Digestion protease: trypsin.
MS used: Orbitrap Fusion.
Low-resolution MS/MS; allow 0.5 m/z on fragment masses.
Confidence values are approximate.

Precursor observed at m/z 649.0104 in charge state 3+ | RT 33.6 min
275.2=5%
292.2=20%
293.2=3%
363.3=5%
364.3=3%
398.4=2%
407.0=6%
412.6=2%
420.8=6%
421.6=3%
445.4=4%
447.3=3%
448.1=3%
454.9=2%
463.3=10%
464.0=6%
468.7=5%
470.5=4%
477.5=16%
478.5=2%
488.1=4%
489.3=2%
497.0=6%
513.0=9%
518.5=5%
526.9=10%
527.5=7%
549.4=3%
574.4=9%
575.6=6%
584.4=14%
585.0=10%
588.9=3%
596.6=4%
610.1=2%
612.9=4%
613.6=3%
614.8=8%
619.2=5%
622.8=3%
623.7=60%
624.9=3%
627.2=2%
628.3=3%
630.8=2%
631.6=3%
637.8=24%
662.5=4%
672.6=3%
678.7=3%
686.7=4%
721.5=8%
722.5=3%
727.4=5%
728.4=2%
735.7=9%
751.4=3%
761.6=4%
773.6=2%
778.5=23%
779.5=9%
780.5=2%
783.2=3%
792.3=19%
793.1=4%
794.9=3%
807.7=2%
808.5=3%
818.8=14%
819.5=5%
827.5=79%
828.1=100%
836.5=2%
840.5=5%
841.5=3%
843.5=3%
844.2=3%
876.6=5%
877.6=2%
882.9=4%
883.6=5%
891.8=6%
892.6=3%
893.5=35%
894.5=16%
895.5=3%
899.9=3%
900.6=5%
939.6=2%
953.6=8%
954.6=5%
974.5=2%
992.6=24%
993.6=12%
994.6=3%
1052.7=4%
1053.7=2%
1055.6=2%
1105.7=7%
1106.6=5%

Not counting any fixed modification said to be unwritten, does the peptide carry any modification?
No, none to report.

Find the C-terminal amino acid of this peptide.
It is lysine (K).

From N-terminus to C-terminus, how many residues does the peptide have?
17 residues long.

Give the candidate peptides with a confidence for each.
YQAINHLLVDGFENALK
Chance of being right: 99%

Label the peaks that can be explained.
m/z 275.2: b2-NH3
m/z 292.2: b2
m/z 363.3: b3
m/z 445.4: y4
m/z 477.5: b8^2
m/z 526.9: b9^2
m/z 574.4: y5
m/z 584.4: b10^2
m/z 721.5: y6
m/z 722.5: y6 iso1
m/z 727.4: b6
m/z 728.4: b6 iso1
m/z 735.7: y13^2
m/z 778.5: y7
m/z 779.5: y7 iso1
m/z 792.3: y14^2
m/z 818.8: y15-H2O^2
m/z 827.5: y15^2
m/z 840.5: b7
m/z 841.5: b7 iso1
m/z 893.5: y8
m/z 894.5: y8 iso1
m/z 953.6: b8
m/z 954.6: b8 iso1
m/z 992.6: y9
m/z 993.6: y9 iso1
m/z 1052.7: b9
m/z 1053.7: b9 iso1
m/z 1105.7: y10
m/z 1106.6: y10 iso1